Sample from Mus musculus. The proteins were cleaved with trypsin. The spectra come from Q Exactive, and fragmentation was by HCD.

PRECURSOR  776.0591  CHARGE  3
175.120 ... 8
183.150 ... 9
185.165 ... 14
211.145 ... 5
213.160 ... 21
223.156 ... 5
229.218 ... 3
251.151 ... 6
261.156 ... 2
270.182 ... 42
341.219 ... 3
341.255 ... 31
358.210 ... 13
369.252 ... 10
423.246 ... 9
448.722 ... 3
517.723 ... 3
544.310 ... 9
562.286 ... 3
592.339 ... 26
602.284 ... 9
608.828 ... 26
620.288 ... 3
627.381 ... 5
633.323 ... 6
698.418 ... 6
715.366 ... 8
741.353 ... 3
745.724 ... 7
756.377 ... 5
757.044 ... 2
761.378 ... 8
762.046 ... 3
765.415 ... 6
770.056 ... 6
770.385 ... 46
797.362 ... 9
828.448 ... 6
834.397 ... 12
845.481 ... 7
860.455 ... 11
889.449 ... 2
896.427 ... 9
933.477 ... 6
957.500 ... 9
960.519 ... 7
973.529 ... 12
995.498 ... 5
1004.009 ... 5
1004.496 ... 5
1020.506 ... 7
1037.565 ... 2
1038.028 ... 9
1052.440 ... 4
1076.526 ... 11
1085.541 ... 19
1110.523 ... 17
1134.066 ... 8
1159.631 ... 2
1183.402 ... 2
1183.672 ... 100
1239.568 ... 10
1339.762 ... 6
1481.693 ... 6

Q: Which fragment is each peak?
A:
| m/z | ion |
|---|---|
| 175.120 | y1 |
| 845.481 | y6 |
| 423.246 | y6^2+ |
| 544.310 | y8^2+ |
| 608.828 | y9^2+ |
| 765.415 | y12^2+ |
| 1004.009 | y17^2+ |
| 1085.541 | y18^2+ |
| 797.362 | b7 |
| 896.427 | b8 |
| 448.722 | b8^2+ |
| 995.498 | b9 |
| 1110.523 | b10 |
| 1239.568 | b11 |
| 620.288 | b11^2+ |
| 1481.693 | b13 |
| 741.353 | b13^2+ |
| 1076.526 | b18^2+ |
| 602.284 | y4-NH3 |
| 715.366 | y5-NH3 |
| 828.448 | y6-NH3 |
| 957.500 | y7-NH3 |
| 770.056 | precursor-H2O^3+ |
| 770.385 | precursor-NH3^3+ |

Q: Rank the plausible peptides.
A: RYYGGAEVVDEIELLC(+57.02)QRR
Est. probability: 0.99
Likely also present: VLGVPIIVQASQAEK/2 at m/z 776.46, with b2 213.160, b3 270.182, b4 369.252, y5 562.286, y6 633.323, y7 761.378, y8 860.455, y9 973.529, y11 1183.672, y13 1339.762